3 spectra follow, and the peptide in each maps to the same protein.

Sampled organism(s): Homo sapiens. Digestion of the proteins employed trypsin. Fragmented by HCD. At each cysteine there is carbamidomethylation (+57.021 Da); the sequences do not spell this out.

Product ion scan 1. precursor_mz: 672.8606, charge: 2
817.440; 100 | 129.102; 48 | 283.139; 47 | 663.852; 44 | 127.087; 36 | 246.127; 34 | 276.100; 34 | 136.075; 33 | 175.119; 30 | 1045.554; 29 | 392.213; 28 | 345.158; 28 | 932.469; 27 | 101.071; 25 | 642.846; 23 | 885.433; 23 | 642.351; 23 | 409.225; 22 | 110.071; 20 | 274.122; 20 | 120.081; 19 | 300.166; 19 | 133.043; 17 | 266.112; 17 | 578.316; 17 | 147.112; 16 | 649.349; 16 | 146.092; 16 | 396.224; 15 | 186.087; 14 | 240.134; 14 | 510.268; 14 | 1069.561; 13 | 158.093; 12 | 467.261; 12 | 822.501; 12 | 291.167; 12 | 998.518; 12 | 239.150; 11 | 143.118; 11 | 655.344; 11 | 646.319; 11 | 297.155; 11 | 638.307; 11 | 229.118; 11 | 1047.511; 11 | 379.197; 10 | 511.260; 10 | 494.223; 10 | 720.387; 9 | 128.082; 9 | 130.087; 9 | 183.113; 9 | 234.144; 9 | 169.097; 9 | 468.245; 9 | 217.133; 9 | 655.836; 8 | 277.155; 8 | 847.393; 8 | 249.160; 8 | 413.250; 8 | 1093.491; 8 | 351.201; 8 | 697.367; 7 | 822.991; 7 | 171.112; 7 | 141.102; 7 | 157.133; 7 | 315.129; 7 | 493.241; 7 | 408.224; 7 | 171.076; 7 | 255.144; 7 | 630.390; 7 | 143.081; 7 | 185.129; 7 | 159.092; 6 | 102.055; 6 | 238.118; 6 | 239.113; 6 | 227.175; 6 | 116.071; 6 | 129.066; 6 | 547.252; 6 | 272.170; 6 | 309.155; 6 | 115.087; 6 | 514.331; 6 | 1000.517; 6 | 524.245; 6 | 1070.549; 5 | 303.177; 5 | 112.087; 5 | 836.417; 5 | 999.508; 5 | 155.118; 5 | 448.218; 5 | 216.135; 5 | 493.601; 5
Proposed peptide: [Carbamyl]-QKLDPAASVTGSK, probability 0.99
Annotation: {"y9": 817.440, "y1-H2O": 129.102, "b2-NH3": 283.139, "prec-H2O^2": 663.852, "y11": 1045.554, "y4": 392.213, "y10": 932.469, "imm. Q": 101.071, "y9^2": 409.225, "b2": 300.166, "y6": 578.316, "y1": 147.112, "y7": 649.349, "b3-NH3": 396.224, "internal PAA": 240.134, "b4-H2O": 510.268, "y3": 291.167, "y8": 720.387, "y1-NH3": 130.087, "y2": 234.144, "b9-H2O^2": 468.245, "b3": 413.250, "a2": 272.170, "b8-H2O": 836.417, "y2-H2O": 216.135}

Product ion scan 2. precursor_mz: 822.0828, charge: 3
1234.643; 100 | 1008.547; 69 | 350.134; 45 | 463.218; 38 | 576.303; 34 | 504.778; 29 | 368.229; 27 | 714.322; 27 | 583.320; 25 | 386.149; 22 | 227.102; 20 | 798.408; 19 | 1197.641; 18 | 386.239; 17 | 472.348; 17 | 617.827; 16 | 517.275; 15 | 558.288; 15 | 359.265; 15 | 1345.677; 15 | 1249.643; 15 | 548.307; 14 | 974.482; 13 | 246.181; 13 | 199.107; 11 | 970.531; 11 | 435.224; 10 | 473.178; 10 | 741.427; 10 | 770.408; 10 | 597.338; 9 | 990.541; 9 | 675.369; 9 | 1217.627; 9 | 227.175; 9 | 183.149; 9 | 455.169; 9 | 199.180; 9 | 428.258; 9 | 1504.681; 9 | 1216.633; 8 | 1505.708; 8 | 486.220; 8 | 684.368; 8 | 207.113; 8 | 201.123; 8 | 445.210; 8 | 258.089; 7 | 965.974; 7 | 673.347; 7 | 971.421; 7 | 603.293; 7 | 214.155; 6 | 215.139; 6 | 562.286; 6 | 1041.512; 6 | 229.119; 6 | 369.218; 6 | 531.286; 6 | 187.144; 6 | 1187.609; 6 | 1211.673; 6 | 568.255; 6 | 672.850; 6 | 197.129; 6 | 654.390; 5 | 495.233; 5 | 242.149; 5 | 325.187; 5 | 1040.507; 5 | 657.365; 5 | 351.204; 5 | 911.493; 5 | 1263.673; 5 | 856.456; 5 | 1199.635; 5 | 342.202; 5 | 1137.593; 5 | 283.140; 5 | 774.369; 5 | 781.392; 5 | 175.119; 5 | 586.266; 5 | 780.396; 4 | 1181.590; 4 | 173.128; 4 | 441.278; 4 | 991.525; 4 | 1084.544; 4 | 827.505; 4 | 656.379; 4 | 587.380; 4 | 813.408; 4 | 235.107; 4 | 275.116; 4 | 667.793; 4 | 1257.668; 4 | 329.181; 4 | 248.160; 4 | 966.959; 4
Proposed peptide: [Carbamyl]-ITKMPCQSLQPEPINTPTHTK, probability 0.99
Annotation: {"y11": 1234.643, "y9": 1008.547, "y9^2": 504.778, "b3-H2O": 368.229, "internal PCQSLQ": 714.322, "y5": 583.320, "internal PCQ": 386.149, "internal PE": 227.102, "y7": 798.408, "b3": 386.239, "y11^2": 617.827, "b4": 517.275, "y12-NH3": 1345.677, "y17^2": 974.482, "internal TP": 199.107, "internal PCQS": 473.178, "y9-H2O": 990.541, "y11-NH3": 1217.627, "y11-H2O": 1216.633, "b8-H2O^2": 486.220, "y6": 684.368, "internal SL": 201.123, "internal PC": 258.089, "y17-NH3^2": 965.974, "y12-NH3^2": 673.347, "internal LQ-CO": 214.155, "b3-NH3": 369.218, "y12-H2O^2": 672.850, "b8^2": 495.233, "internal LQ": 242.149, "internal PIN": 325.187, "b18^2": 1040.507, "y8": 911.493, "y10": 1137.593, "b6": 774.369, "y7-NH3": 781.392, "internal PCQSL": 586.266, "y7-H2O": 780.396, "internal SL-CO": 173.128, "y9-NH3": 991.525, "internal QSL": 329.181, "y2": 248.160}

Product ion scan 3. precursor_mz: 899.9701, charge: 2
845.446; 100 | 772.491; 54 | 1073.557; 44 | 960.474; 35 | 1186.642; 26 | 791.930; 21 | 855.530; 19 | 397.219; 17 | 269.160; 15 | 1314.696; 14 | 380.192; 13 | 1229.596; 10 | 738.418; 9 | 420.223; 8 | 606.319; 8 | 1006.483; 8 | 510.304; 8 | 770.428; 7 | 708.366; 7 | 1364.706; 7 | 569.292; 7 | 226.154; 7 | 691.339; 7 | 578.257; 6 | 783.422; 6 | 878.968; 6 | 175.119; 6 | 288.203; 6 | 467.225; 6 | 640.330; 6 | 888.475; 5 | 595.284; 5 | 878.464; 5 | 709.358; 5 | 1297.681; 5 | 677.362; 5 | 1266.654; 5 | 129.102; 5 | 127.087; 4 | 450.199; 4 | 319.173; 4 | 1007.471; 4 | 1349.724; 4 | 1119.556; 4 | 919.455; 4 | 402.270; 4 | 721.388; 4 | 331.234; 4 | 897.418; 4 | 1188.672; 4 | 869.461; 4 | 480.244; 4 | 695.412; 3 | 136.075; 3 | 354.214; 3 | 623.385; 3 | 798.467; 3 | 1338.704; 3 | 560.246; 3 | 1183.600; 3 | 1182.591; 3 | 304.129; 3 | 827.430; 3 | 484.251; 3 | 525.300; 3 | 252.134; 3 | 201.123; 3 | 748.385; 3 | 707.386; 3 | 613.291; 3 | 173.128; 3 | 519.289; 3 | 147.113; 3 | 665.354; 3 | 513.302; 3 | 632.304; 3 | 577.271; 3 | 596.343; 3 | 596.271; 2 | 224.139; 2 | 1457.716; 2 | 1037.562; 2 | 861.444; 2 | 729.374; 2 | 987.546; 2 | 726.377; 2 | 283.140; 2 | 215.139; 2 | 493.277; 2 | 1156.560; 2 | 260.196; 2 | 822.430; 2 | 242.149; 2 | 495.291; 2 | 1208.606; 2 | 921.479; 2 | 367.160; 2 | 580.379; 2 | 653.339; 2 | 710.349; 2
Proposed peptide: [Carbamyl]-ESPKQILDPAASVTGSR, probability 0.98
Annotation: {"y9": 845.446, "y11": 1073.557, "y10": 960.474, "y12": 1186.642, "y13": 1314.696, "y4": 420.223, "y6": 606.319, "y15^2": 770.428, "b6-H2O": 708.366, "internal PK": 226.154, "y1": 175.119, "b4-H2O": 467.225, "b5-H2O": 595.284, "b6-NH3": 709.358, "y13-NH3": 1297.681, "y7": 677.362, "y3": 319.173, "internal PKQILD": 695.412, "internal PKQ": 354.214, "y9-H2O": 827.430, "internal VT": 201.123, "b5": 613.291, "internal VT-CO": 173.128, "y5": 519.289, "b5-NH3": 596.271, "b6": 726.377, "b7-NH3": 822.430, "internal QI": 242.149, "internal PKQIL": 580.379}

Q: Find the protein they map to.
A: Proliferation marker protein Ki-67 (MKI67, P46013).